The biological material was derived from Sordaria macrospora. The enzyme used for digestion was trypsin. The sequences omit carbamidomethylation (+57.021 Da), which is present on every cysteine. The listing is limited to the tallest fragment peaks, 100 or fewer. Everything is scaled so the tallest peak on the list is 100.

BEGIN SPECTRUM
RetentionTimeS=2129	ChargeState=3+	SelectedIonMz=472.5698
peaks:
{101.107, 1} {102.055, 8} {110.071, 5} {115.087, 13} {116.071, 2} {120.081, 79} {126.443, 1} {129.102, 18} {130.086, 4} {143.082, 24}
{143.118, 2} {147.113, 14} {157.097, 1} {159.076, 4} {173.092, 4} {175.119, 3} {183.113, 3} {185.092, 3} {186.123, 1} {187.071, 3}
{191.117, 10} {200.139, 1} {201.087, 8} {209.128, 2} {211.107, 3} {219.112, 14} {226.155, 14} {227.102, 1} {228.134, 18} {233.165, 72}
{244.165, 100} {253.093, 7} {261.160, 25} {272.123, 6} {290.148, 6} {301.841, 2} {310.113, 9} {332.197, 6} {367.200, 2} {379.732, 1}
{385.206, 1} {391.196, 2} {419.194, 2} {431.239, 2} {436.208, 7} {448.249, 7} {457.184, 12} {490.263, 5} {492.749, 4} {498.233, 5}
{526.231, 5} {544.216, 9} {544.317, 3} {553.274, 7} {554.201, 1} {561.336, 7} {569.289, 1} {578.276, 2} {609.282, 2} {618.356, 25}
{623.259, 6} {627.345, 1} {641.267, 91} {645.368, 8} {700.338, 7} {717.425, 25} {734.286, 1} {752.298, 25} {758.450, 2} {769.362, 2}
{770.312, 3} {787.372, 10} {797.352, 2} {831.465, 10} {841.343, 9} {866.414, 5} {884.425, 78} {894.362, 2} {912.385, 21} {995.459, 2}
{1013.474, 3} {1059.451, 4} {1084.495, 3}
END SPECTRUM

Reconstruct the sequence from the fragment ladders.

The precursor ion at m/z 472.5698 carries charge 3+, so its neutral mass is 1414.688 Da.

Starting from water plus a proton (19.018), the y series reads from the C-terminus:
y1 147.113: +128.095 = K
y2 244.165: +97.052 = P
y ion 553.274: +309.109 = an unassigned stretch
y ion 700.338: +147.064 = F
y ion 787.372: +87.034 = S
y ion 884.425: +97.053 = P
y ion 1013.474: +129.049 = E
y ion 1084.495: +71.021 = A
What remains between the final y ion and the whole peptide (MH+)? 331.20 = an unassigned stretch

Stepping through the b ions from the N-terminus, beginning from a proton (1.007):
b2 261.160: +260.153 = a gap consistent with F + L/I
b3 332.197: +71.037 = A

Reading, N- to C-terminus: <260.153>AAEPSF<309.109>PK (unresolved stretches are given as masses).

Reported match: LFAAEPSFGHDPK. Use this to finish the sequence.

Gap 260.153 -> LF (260.152)
Gap 309.109 -> GHD (309.107)
Peptide mass: 1414.688 Da (calculated).

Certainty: 99%
Peak labels:
y1: 147.113
y2: 244.165
y5: 553.274
y6: 700.338
y7: 787.372
y8: 884.425
y9: 1013.474
y10: 1084.495
y11²⁺: 578.276
b2: 261.160
b3: 332.197
y1-H2O: 129.102
y1-NH3: 130.086
y2-H2O: 226.155
y7-H2O: 769.362
y8-H2O: 866.414
y9-H2O: 995.459
y9-H2O²⁺: 498.233
a2: 233.165
int. AA-CO: 115.087
int. AA: 143.082
int. PS-CO: 157.097
int. AE-CO: 173.092
int. PS: 185.092
int. FA-CO: 191.117
int. AE: 201.087
int. FA: 219.112
int. EP: 227.102
int. HD: 253.093
int. AAE: 272.123
int. FAA: 290.148
int. GHD: 310.113
int. FAAE: 419.194
int. FGHD: 457.184
int. PSFGHD: 641.267
K immonium: 101.107
E immonium: 102.055
H immonium: 110.071
F immonium: 120.081